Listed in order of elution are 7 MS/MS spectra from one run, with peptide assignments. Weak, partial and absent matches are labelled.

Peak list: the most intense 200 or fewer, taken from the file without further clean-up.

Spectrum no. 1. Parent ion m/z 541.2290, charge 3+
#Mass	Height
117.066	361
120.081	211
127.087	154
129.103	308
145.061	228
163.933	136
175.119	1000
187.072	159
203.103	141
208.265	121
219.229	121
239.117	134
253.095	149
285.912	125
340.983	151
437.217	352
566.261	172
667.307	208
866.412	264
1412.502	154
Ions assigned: {"175.12": "y1", "117.07": "a2", "437.22": "y3", "866.41": "y7", "145.06": "b2", "120.08": "F immonium", "667.31": "y5", "566.26": "y4", "187.07": "internal GE", "253.10": "internal HD", "239.12": "internal TH"}
Top candidate: SGEETHDAQTEFDR
Estimated confidence: very likely, 90%
Formula: C65H96N20O29
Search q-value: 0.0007

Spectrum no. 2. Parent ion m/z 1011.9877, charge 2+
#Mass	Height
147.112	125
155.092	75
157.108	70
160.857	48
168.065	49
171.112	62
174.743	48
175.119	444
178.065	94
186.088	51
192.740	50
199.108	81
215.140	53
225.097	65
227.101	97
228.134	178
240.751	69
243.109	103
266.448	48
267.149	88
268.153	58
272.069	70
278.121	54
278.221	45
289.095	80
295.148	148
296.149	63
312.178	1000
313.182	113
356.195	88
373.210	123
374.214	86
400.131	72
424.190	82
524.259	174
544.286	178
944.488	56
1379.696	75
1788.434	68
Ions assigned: {"312.18": "y2", "175.12": "y1", "228.13": "b2", "524.26": "y4", "295.15": "y2-17", "313.18": "y2 iso1", "243.11": "internal NQ", "227.10": "internal EP", "356.20": "b3", "199.11": "internal EP-28", "289.10": "internal QC[+57.0215]", "1379.70": "y12", "157.11": "y1-18", "296.15": "y2-17 iso1", "186.09": "internal NA"}
Top candidate: LNQC[+57.0215]QLDSINALEPDHR
Estimated confidence: very likely, 90%
Formula: C83H135N27O30S
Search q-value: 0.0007

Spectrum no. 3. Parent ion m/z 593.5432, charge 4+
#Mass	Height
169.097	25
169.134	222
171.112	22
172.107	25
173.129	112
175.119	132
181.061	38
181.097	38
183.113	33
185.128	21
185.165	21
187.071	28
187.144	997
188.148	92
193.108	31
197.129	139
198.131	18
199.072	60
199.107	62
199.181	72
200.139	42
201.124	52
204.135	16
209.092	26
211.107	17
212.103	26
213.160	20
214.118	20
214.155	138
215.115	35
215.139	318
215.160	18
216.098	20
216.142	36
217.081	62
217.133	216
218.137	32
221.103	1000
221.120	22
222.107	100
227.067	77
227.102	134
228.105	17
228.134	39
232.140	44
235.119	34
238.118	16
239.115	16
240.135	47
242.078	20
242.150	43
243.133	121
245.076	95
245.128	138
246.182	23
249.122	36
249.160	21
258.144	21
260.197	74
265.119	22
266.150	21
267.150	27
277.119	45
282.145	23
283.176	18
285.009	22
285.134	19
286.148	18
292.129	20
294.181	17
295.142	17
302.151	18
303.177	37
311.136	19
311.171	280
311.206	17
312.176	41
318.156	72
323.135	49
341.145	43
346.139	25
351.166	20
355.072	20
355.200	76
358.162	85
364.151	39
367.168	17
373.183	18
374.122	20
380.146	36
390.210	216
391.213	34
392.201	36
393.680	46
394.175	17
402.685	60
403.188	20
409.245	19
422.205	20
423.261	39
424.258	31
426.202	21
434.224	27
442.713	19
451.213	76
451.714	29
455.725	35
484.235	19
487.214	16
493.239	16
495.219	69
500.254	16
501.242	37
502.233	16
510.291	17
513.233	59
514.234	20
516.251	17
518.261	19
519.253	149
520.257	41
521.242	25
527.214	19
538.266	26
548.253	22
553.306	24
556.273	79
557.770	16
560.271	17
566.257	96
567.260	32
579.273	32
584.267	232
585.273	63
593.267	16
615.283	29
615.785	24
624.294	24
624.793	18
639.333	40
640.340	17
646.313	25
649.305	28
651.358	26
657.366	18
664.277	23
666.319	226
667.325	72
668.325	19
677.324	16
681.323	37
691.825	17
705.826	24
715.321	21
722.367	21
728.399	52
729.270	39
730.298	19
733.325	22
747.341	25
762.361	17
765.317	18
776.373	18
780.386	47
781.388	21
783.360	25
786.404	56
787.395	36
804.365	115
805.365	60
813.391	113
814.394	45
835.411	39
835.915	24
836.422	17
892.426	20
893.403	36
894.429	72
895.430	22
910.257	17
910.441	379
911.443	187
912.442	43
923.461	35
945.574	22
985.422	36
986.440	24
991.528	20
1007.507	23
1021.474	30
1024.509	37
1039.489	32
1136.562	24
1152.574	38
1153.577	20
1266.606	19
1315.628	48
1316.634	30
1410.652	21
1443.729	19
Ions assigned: {"187.14": "a2", "215.14": "b2", "197.13": "b2-18", "188.15": "a2 iso1", "358.16": "internal IED", "355.20": "internal PEK", "260.20": "y2", "786.40": "y6", "1315.63": "y10", "780.39": "b7-18", "639.33": "y5", "835.41": "y13(2+)", "423.26": "y3", "364.15": "internal FSE", "1152.57": "y9", "1024.51": "y8", "216.14": "b2 iso1", "380.15": "internal SEY", "923.46": "y7", "1316.63": "y10 iso1", "346.14": "internal FSE-18", "835.92": "y13(2+) iso1", "722.37": "y11(2+)", "781.39": "b7-18 iso1", "374.12": "internal EDE", "1153.58": "y9 iso1", "527.21": "internal FSEY", "1443.73": "y11", "518.26": "internal PEKY", "198.13": "b2-18 iso1", "836.42": "y13(2+) iso2", "640.34": "y5 iso1"}
Top candidate: TLIEDEPEKYQTHFSEYIK with an M+1 precursor
Estimated confidence: near certain, 99%
Formula: C108H160N24O36
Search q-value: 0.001

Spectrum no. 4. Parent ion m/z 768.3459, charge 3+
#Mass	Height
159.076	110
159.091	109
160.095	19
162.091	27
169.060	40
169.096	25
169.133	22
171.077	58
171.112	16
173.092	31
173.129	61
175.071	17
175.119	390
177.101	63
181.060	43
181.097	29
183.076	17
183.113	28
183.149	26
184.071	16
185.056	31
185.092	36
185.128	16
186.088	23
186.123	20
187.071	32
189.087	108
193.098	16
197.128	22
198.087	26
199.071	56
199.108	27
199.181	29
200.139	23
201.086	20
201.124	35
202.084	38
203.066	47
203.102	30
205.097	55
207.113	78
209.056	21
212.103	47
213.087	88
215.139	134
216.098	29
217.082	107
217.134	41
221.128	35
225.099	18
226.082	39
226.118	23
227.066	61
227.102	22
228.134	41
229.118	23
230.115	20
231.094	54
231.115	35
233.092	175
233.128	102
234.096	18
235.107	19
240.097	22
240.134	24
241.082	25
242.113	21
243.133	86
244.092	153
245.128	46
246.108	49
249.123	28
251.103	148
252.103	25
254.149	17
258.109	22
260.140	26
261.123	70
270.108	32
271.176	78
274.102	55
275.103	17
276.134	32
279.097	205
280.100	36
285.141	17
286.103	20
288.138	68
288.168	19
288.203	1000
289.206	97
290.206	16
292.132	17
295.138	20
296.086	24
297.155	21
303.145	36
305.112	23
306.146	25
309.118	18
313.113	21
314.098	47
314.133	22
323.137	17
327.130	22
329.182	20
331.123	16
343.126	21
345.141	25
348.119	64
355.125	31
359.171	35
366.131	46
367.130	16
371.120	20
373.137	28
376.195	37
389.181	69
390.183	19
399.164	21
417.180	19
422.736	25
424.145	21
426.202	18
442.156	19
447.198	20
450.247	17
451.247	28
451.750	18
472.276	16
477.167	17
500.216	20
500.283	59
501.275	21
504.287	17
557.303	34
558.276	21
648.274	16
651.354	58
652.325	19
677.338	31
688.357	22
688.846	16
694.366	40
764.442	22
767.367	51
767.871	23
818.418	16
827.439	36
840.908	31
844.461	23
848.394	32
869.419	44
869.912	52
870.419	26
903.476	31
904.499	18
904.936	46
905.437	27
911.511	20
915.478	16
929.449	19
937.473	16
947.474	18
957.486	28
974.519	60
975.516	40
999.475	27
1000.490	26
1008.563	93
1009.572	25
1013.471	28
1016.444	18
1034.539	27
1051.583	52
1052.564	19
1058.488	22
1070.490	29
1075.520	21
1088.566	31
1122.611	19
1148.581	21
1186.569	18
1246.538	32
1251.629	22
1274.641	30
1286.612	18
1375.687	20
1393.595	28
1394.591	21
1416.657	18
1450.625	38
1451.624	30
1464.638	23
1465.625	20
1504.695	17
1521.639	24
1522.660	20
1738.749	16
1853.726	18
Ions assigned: {"288.20": "y2", "175.12": "y1", "279.10": "b2", "251.10": "a2", "159.09": "W immonium", "289.21": "y2 iso1", "271.18": "y2-17", "348.12": "b3-18", "500.28": "y4", "366.13": "b3", "904.94": "y15(2+)", "869.42": "y14(2+)", "827.44": "y7-17", "280.10": "b2 iso1", "276.13": "internal AGF", "840.91": "y13(2+)", "1070.49": "y18(2+)", "905.44": "y15(2+) iso1", "999.48": "y8-17", "345.14": "internal SEAG", "422.74": "y7(2+)", "306.15": "internal GFT", "844.46": "y7", "258.11": "internal EAG", "240.10": "internal EAG-18", "399.16": "internal ETW-18", "417.18": "internal ETW", "160.10": "W immonium iso1", "652.33": "y10(2+)", "1286.61": "y10-17", "477.17": "b4-18", "290.21": "y2 iso2"}
Top candidate: YDSEAGFTETWD[+57.0215]STRPDLR
Estimated confidence: toss-up, 50%
Not ruled out: YDSEAGFTE[+57.0215]TWDSTRPDLR (long shot, 20%)
The fragments leave the site open.

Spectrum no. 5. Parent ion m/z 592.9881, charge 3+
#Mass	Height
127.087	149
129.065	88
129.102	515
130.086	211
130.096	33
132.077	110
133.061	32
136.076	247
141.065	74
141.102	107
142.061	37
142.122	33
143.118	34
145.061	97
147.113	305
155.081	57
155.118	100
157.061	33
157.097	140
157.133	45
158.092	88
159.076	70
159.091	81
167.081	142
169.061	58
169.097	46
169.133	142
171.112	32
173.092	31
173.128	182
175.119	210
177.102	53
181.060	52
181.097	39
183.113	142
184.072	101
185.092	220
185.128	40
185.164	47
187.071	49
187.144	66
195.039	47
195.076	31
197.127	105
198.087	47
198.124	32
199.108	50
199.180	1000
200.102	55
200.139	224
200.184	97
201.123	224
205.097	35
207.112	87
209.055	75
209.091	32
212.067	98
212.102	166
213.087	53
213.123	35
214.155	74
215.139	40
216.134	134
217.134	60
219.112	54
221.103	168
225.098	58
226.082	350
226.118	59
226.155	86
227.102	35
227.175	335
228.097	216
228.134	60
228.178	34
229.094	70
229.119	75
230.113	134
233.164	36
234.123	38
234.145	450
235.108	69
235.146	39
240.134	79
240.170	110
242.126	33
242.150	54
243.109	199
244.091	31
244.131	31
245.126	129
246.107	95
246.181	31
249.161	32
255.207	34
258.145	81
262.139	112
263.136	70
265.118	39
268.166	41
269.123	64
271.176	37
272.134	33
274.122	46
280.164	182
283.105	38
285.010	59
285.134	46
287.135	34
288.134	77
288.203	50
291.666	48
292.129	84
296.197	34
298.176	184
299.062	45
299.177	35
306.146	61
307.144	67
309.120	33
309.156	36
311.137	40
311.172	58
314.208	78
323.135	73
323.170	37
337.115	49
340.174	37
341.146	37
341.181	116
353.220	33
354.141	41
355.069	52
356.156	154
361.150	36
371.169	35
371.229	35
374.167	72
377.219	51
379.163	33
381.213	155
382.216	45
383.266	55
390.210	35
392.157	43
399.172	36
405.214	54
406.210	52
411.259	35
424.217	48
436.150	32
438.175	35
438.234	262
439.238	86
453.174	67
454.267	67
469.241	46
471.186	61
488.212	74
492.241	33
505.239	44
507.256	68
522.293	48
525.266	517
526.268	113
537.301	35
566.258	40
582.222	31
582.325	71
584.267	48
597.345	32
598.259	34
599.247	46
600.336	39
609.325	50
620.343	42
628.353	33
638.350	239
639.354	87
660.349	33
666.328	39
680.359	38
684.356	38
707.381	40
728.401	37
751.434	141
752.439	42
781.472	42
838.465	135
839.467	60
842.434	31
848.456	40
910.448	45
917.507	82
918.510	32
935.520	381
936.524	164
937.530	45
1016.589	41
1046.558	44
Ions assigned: {"199.18": "a2", "525.27": "y5", "129.10": "y1-18", "234.15": "y2", "935.52": "y9", "227.18": "b2", "147.11": "y1", "438.23": "y4", "638.35": "y6", "228.10": "internal SGT-18", "130.09": "y1-17", "298.18": "internal PSL", "280.16": "internal PSL-18", "936.52": "y9 iso1", "381.21": "y3", "751.43": "y7", "838.47": "y8", "216.13": "y2-18", "526.27": "y5 iso1", "200.18": "a2 iso1", "246.11": "internal SGT", "639.35": "y6 iso1", "439.24": "y4 iso1", "292.13": "internal SGF", "917.51": "y9-18", "258.15": "internal LSG", "240.13": "internal LSG-18", "314.21": "b3", "374.17": "internal SGTQ", "582.33": "b6-18", "263.14": "y5(2+)", "507.26": "y5-18", "454.27": "b5-18", "269.12": "internal GTQ-18", "839.47": "y8 iso1", "405.21": "internal LSGF", "937.53": "y9 iso2", "382.22": "y3 iso1", "1046.56": "y10-17", "752.44": "y7 iso1", "620.34": "y6-18", "235.15": "y2 iso1", "600.34": "b6", "371.17": "internal QNQ", "371.23": "b4", "299.18": "internal PSL iso1", "411.26": "internal PSLL", "296.20": "b3-18", "228.18": "b2 iso1", "287.14": "internal GTQ", "353.22": "b4-18", "379.16": "internal SGFS", "918.51": "y9-18 iso1", "842.43": "b8"}
Top candidate: LLSGTQNQPSLLSGFSK
Estimated confidence: near certain, 99%
Formula: C78H129N21O26
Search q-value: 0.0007

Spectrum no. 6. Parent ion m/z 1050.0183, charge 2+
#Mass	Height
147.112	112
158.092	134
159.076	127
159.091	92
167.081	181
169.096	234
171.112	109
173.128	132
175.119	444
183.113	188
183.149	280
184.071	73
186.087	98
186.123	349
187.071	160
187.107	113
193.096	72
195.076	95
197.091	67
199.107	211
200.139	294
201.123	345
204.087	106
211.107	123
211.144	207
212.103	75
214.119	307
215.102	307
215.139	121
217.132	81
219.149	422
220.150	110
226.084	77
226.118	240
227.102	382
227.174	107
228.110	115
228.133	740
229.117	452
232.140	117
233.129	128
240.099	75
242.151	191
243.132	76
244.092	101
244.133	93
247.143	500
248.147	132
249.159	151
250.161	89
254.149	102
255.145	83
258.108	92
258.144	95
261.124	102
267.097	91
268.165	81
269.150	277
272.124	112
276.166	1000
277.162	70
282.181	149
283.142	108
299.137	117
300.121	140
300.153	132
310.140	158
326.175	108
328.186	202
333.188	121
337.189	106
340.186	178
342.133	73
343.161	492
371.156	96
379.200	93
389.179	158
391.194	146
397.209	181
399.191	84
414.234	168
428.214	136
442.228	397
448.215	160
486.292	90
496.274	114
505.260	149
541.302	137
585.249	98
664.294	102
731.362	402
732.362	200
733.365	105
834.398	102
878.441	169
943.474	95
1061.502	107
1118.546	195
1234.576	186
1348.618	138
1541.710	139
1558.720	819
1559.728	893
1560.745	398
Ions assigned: {"276.17": "y2", "1559.73": "y13 iso1", "1558.72": "y13", "343.16": "internal DLN", "175.12": "y1", "442.23": "b4", "215.10": "b2", "328.19": "b3", "1118.55": "y9", "414.23": "a4", "448.22": "y3", "1541.71": "y13-17", "1348.62": "y11", "541.30": "b5", "158.09": "y1-17", "187.11": "a2", "664.29": "y5", "197.09": "b2-18"}
Top candidate: VDLNVPLDDNLNITDD[+57.0215]TR
Estimated confidence: long shot, 35%
Not ruled out: VDLNVPLDDNLNITD[+57.0215]DTR (long shot, 35%)
The fragments leave the site open.

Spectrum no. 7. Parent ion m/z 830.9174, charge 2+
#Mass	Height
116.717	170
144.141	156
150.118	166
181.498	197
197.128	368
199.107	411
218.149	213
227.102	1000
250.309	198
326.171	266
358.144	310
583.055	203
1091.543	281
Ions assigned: {"197.13": "b2", "358.14": "internal PEM", "1091.54": "y10", "326.17": "b3", "218.15": "y2"}
Top candidate: VPEMIGMSELENLAK
Estimated confidence: very likely, 90%
Formula: C71H121N17O24S2
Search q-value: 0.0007

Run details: Digestion was done with trypsin. Fragmentation | HCD.